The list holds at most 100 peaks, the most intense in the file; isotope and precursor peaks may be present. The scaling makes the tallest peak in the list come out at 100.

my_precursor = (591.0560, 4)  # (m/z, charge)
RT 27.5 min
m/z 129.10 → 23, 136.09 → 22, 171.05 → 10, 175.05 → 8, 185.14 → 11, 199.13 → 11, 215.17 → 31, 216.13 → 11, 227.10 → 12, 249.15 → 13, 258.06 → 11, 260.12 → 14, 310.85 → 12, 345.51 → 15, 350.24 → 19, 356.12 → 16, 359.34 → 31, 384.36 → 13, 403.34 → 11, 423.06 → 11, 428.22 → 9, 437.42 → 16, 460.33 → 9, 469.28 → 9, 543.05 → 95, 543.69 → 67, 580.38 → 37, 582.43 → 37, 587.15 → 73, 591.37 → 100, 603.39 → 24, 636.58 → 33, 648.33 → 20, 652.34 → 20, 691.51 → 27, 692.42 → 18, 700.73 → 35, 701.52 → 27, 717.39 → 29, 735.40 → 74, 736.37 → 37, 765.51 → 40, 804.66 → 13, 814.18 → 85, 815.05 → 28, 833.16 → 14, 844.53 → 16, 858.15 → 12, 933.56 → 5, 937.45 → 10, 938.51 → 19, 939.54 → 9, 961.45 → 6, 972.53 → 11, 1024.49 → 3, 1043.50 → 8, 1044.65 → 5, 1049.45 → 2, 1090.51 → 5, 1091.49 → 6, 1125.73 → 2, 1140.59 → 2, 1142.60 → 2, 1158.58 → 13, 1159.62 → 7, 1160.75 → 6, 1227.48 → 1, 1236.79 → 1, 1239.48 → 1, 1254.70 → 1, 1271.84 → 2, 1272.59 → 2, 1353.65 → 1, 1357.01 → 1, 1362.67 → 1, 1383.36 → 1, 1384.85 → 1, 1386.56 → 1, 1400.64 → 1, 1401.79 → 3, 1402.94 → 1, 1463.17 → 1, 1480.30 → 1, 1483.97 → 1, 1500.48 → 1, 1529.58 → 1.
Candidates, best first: {"VRQYTSPEEIDAQLQAEKQK": 0.99}
Chemical formula: C101H165N29O36
Explained intensity: 43%
Protein match: 28 kDa heat- and acid-stable phosphoprotein (Pdap1, Q3UHX2)
Protein positions: 14-33
Taxon: Mus musculus
Observed mass: 2360.195 Da
Ion assignments: 136.09 (immonium Y), 356.12 (a3), 384.36 (b3), 403.34 (y3), 423.06 (y7^2), 543.05 (y14^3), 603.39 (y5), 636.58 (y11^2), 648.33 (b5), 700.73 (y12^2), 717.39 (b6-H2O), 735.40 (b6), 736.37 (b6 13C), 765.51 (y13^2), 814.18 (y14^2), 844.53 (y7), 933.56 (a8), 961.45 (b8), 972.53 (y8), 1043.50 (y9), 1044.65 (y9 13C), 1090.51 (b9), 1158.58 (y10), 1159.62 (y10 13C)

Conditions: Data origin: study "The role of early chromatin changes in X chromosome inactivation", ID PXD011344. Sample organism: Mus musculus. Sample conditions: strain: TX1072 female embryonic stem cell line or derived clone; material: embryonic stem cell nuclear extract; extract: anti-FLAG immunoprecipitation, on-bead digest. The proteins underwent trypsin digestion. The instrument was Orbitrap Fusion, and the fragmentation method was HCD. Expect fragment mass errors of up to 0.5 m/z.